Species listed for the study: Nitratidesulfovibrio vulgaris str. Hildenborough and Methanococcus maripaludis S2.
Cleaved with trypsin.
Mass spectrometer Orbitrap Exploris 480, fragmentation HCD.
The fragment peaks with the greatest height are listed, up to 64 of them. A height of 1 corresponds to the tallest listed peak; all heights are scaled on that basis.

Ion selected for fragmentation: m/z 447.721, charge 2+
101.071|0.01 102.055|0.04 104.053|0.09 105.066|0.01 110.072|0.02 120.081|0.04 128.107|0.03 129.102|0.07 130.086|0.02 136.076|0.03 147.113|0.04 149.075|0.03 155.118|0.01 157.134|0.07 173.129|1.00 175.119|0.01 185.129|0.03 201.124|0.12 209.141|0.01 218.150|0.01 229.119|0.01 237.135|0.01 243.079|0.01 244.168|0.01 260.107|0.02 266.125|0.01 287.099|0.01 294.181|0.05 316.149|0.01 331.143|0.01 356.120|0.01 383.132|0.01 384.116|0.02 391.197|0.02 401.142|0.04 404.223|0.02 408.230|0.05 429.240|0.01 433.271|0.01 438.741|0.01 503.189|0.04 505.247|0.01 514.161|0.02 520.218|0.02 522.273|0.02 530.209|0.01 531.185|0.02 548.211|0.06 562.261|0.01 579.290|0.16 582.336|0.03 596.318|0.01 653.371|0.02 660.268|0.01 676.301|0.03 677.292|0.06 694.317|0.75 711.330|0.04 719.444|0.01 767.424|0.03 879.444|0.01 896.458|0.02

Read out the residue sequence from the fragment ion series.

A neutral mass of 893.427 Da follows from the precursor at m/z 447.721 with charge 2+.

y series, C-terminal residue first, counted from water plus a proton (19.018):
y1 147.113: +128.095 = K
y2 294.181: +147.068 = F
y4 522.273: +228.092 = a gap (could be D + L/I, or E + V, or M + P, or N + N, in either order)
y5 579.290: +57.017 = G
y6 694.317: +115.027 = D
Gap from the last y ion to MH+: 200.12 = a gap (could be L/I + S, or T + V, in either order)

b-ion ladder, read starting at the N-terminus, from a single proton (1.007):
b2 201.124: +200.117 = a gap (could be L/I + S, or T + V, in either order)
b3 316.149: +115.025 = D

What the steps support is <200.117>DG<228.092>FK; they leave the rest open.

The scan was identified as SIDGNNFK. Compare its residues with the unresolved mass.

200.117 Da is SI, whose residues add up to 200.116.
228.092 Da is NN, whose residues add up to 228.086.
Calculated mass 893.424 Da; observed 893.427 Da.

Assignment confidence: confident
Marked peaks: 120.081 -> imm(F); 129.102 -> y1-18; 130.086 -> y1-17; 147.113 -> y1; 173.129 -> a2; 201.124 -> b2; 229.119 -> int(ID); 287.099 -> int(DGN); 294.181 -> y2; 316.149 -> b3; 391.197 -> y3-17; 401.142 -> int(DGNN); 522.273 -> y4; 562.261 -> y5-17; 579.290 -> y5; 676.301 -> y6-18; 677.292 -> y6-17; 694.317 -> y6